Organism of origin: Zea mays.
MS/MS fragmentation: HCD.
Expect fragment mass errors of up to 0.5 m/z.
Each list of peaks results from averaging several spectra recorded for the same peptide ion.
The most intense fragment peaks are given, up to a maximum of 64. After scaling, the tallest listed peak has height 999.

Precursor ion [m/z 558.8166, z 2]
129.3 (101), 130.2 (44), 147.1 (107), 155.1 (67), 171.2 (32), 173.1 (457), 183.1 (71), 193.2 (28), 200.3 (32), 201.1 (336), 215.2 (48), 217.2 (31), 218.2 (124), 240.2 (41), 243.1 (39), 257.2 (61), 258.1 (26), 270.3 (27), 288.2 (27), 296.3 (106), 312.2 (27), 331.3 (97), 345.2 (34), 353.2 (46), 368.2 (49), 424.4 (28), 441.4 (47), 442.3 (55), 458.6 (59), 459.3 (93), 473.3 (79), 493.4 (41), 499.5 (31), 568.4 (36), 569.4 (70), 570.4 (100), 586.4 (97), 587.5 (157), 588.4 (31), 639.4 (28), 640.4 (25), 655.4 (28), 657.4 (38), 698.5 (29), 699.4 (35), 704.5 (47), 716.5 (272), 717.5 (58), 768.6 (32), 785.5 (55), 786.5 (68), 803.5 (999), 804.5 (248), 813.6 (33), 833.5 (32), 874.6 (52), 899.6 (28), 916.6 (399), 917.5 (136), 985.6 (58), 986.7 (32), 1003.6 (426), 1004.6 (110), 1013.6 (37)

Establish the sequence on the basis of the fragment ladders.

With a charge of 2+, the precursor at m/z 558.8166 amounts to 1115.619 Da as a neutral molecule.

y ladder (C-terminus first), start = water + proton (19.018):
y1 147.1: +128.1 = K/Q
y2 218.2: +71.1 = A
y3 331.3: +113.1 = L/I
y4 459.3: +128.0 = K/Q
y5 587.5: +128.2 = K/Q
y6 716.5: +129.0 = E
y7 803.5: +87.0 = S
y8 916.6: +113.1 = L/I
y9 1003.6: +87.0 = S
Gap from the last y ion to MH+: 113.0 = L/I

matched_peptide = LSLSEQQLAK; calculated_mass = 1115.619 Da. The mass differences alone cannot distinguish L from I or K from Q.

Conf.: 0.99
Peak labels: y7+ (803.5); a2+ (173.1); y9+ (1003.6); y8+ (916.6); b2+ (201.1); y6+ (716.5); y7+ M+1 (804.5); y5+ (587.5); y8+ M+1 (917.5); y2+ (218.2); y9+ M+1 (1004.6); y1+ (147.1); b3-H2O+ (296.3); y5-NH3+ (570.4); y3+ (331.3); y4+ (459.3); b2-H2O+ (183.1); y5-H2O+ (569.4); y9-H2O+ (985.6); y6+ M+1 (717.5); y7-H2O+ (785.5); y4-NH3+ (442.3); y4-H2O+ (441.4); y6-NH3+ (699.4); y9-H2O+ M+1 (986.7); y2-H2O+ (200.3); y5+ M+1 (588.4); y6-H2O+ (698.5)